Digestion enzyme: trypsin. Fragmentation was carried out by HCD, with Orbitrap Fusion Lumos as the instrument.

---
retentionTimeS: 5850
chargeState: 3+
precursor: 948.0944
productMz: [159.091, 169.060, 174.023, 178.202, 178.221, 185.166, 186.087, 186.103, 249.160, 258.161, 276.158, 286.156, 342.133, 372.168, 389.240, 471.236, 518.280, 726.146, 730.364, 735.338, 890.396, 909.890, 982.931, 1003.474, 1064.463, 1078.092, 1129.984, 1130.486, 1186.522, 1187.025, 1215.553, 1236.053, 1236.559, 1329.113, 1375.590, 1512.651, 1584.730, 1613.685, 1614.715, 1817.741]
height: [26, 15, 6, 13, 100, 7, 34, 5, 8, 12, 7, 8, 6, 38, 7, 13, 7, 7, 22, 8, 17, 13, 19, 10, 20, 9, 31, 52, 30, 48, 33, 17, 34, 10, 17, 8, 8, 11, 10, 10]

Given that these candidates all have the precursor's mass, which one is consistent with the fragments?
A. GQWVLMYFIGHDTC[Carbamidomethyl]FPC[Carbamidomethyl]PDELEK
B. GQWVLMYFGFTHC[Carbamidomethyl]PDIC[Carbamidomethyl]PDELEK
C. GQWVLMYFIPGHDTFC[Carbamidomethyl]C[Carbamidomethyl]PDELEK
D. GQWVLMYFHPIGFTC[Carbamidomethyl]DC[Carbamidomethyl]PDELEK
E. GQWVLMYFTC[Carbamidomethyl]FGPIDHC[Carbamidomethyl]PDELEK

Select B (GQWVLMYFGFTHC[Carbamidomethyl]PDIC[Carbamidomethyl]PDELEK). How many b and y ions match? 14 for A, 19 for B, 14 for C, 14 for D and 14 for E.

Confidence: 99%
Peaks accounted for: 1130.486 (y18²⁺ M+1) | 1187.025 (y19²⁺ M+1) | 372.168 (b3) | 1236.559 (y20²⁺ M+1) | 186.087 (b2) | 1215.553 (y10) | 1129.984 (y18²⁺) | 1186.522 (y19²⁺) | 159.091 (imm(W)) | 730.364 (y6) | 1064.463 (y17²⁺) | 982.931 (y16²⁺) | 890.396 (y7) | 1375.590 (y11) | 1236.053 (y20²⁺) | 169.060 (b2-NH3) | 471.236 (b4) | 258.161 (internal-WV-CO) | 1613.685 (y13) | 1003.474 (y8) | 1329.113 (y21²⁺) | 286.156 (internal-WV) | 1512.651 (y12) | 518.280 (y4) | 276.158 (y2) | 389.240 (y3) | 342.133 (internal-PDE)